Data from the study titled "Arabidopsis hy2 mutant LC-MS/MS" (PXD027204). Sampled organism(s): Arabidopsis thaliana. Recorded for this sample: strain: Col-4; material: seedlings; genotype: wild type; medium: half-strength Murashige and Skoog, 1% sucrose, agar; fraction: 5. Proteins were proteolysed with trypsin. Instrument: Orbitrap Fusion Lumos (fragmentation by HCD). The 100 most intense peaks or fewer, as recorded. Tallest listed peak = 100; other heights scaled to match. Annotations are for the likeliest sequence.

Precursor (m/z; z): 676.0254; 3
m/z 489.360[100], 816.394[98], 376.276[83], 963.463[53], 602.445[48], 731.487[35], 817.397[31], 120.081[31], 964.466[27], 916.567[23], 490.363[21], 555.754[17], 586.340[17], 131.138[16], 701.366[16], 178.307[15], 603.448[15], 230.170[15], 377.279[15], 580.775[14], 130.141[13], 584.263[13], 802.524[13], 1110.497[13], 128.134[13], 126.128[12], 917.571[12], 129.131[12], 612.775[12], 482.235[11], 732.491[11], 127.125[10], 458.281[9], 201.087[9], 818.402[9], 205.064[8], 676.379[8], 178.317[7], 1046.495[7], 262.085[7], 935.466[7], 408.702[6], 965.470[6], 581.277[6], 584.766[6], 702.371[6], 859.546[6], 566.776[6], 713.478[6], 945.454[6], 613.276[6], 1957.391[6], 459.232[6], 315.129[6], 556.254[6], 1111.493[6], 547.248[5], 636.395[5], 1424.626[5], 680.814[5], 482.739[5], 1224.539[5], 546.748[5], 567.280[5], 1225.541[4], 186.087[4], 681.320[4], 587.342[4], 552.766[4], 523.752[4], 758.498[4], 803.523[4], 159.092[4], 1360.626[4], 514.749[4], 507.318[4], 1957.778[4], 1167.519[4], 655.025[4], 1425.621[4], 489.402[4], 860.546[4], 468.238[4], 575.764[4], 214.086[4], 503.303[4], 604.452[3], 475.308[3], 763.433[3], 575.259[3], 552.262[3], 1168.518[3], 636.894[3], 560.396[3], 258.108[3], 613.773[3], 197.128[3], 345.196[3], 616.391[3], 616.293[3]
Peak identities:
- 120.081: immonium F
- 126.128: reporter
- 127.125: reporter
- 128.134: reporter
- 129.131: reporter
- 130.141: reporter
- 131.138: reporter
- 186.087: int GGA
- 201.087: int AE
- 205.064: int M[Oxidation]G
- 230.170: cleaved tag
- 258.108: int GAE
- 262.085: int M[Oxidation]GG
- 315.129: int GGAE
- 345.196: b1
- 376.276: y1
- 377.279: y1 isotope
- 458.281: b2
- 489.360: y2
- 490.363: y2 isotope
- 586.340: b3
- 587.342: b3 isotope
- 602.445: y3
- 603.448: y3 isotope
- 604.452: y3 2nd isotope
- 701.366: b4
- 702.371: b4 isotope
- 713.478: y4-H2O
- 731.487: y4
- 732.491: y4 isotope
- 802.524: y5
- 803.523: y5 isotope
- 816.394: b5
- 817.397: b5 isotope
- 818.402: b5 2nd isotope
- 859.546: y6
- 860.546: y6 isotope
- 916.567: y7
- 917.571: y7 isotope
- 935.466: a6
- 945.454: b6-H2O
- 963.463: b6
- 964.466: b6 isotope
- 965.470: b6 2nd isotope
- 1046.495: b7-CH4SO
- 1110.497: b7
- 1111.493: b7 isotope
- 1167.519: b8
- 1168.518: b8 isotope
- 1224.539: b9
- 1225.541: b9 isotope
- 1360.626: b11-CH4SO
- 1424.626: b11
- 1425.621: b11 isotope
Interpretation: [TMT6plex]-DLQDDFM[Oxidation]GGAEIIK[TMT6plex] (prob. 0.99)
Modified residues: a TMT 6/10/11-plex tag on the N-terminus, oxidation on M7 and a TMT 6/10/11-plex tag on K14 | Calculated mass: 2025.0494 Da | Mass error: +2.4 ppm | Matched intensity: 77% | Bond coverage: 13 of 13 | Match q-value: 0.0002 | Protein match: Elongation factor 2 (LOS1, Q9ASR1)